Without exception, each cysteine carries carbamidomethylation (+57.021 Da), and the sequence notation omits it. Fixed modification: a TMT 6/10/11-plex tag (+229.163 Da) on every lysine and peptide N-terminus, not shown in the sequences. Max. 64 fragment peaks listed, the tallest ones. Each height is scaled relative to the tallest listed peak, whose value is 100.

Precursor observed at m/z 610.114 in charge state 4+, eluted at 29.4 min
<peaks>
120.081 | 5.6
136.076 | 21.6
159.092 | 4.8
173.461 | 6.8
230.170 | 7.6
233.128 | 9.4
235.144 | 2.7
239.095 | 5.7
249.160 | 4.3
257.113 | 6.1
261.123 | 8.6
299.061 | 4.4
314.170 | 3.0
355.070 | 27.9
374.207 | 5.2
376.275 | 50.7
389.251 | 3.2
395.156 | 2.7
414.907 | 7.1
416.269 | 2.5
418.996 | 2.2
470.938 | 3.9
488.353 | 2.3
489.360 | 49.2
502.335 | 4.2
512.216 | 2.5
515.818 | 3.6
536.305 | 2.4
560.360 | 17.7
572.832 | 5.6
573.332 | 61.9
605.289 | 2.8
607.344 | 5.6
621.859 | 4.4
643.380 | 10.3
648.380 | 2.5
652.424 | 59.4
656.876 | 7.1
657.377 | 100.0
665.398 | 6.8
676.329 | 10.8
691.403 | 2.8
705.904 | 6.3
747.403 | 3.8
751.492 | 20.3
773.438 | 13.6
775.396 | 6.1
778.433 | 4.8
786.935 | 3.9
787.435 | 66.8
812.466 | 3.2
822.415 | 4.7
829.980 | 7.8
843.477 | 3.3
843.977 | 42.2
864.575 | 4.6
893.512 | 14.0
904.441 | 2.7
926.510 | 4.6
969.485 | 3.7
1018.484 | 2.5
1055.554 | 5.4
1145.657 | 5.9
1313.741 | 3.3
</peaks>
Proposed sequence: SVQKEDPAPYLVYLK (prob. 0.99)
Mods: only the fixed ones
Molecular formula: C106[13C]12H188N21[15N]3O30
Theoretical neutral mass: 2436.4237 Da
Intensity explained: 70%
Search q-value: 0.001
Source protein: Probable inactive serine protease 37 (PRSS37, A4D1T9)
Location: 20-34
Organism: Homo sapiens
Cleavage: one end was not made by the enzyme
Fragment matches:
m/z 657.377: b8++
m/z 787.435: b10++
m/z 573.332: b6++
m/z 652.424: y3
m/z 376.275: y1
m/z 489.360: y2
m/z 843.977: b11++
m/z 136.076: imm. Y
m/z 751.492: y4
m/z 893.512: b12++
m/z 233.128: PY-CO internal
m/z 261.123: PY internal
m/z 230.170: whole tag
m/z 705.904: b9++
m/z 1145.657: b6
m/z 374.207: PYL internal
m/z 778.433: b10-H2O++
m/z 864.575: y5
m/z 621.859: b7++
m/z 515.818: b5++
m/z 1313.741: b8
m/z 416.269: b2

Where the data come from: The sample is from Homo sapiens. Sample details: material: sperm from semen; clinical group: normal. Proteolysis was carried out with trypsin. Instrument: Orbitrap Fusion (fragmentation by HCD).